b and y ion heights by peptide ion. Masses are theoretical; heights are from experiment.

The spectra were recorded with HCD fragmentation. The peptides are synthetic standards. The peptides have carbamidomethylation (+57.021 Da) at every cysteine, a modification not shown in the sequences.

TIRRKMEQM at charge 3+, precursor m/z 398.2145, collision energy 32
150.058/7178 (y1), 215.139/836 (b2), 264.174/928 (b4(2+)), 328.222/3511 (b5(2+)), 393.742/1361 (b6(2+)), 458.263/10000 (b7(2+)), 522.293/7207 (b8(2+))

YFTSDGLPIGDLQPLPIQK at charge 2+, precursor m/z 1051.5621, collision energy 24
147.113/213 (y1), 275.171/506 (y2), 311.139/566 (b2), 388.255/104 (y3), 412.187/448 (b3), 485.308/3772 (y4), 499.219/66 (b4), 598.392/95 (y5), 614.246/542 (b5), 659.890/718 (y12(2+))
671.267/421 (b6), 695.445/3191 (y6), 716.432/135 (y13(2+)), 744.943/36 (y14(2+)), 784.351/2737 (b7), 823.504/253 (y7), 845.972/231 (y16(2+)), 881.404/176 (b8), 896.496/325 (y17(2+)), 936.588/442 (y8)
970.030/65 (y18(2+)), 994.488/588 (b9), 1108.636/1807 (y10), 1166.536/91 (b11), 1221.720/198 (y11), 1279.620/186 (b12), 1318.773/10000 (y12), 1407.679/590 (b13), 1431.857/215 (y13), 1488.878/633 (y14)
1504.732/33 (b14), 1603.905/198 (y15), 1617.816/406 (b15), 1690.937/109 (y16), 1791.985/98 (y17), 1827.953/47 (b17)

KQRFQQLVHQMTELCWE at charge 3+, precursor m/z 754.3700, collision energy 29
148.060/9102 (y1), 334.140/6940 (y2), 494.170/1305 (y3), 647.362/3463 (b10(2+)), 712.883/1202 (b11(2+)), 763.406/1755 (b12(2+)), 827.928/9184 (b13(2+)), 884.470/8883 (b14(2+)), 964.485/10000 (b15(2+)), 1028.600/2089 (b8)
1057.525/1248 (b16(2+)), 1165.659/1313 (b9)

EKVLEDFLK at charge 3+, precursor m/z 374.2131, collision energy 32
147.113/10000 (y1), 204.136/670 (y3(2+)), 258.145/1004 (b2), 260.197/8101 (y2), 357.213/1384 (b3), 407.265/3855 (y3), 470.297/504 (b4), 522.292/2986 (y4), 651.335/1251 (y5), 764.419/349 (y6)

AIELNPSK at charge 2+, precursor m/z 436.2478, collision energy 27
147.113/1898 (y1), 185.128/2825 (b2), 331.198/2693 (y3), 400.729/610 (y7(2+)), 445.241/1036 (y4), 558.325/1741 (y5), 687.367/10000 (y6)

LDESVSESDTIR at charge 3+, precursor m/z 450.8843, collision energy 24
175.119/3044 (y1), 229.118/4680 (b2), 358.161/1984 (b3), 389.251/1902 (y3), 404.196/783 (y7(2+)), 504.278/3103 (y4), 544.261/3132 (b5), 591.310/10000 (y5), 619.281/866 (y11(2+)), 631.293/1185 (b6)
720.352/2090 (y6), 807.384/2037 (y7)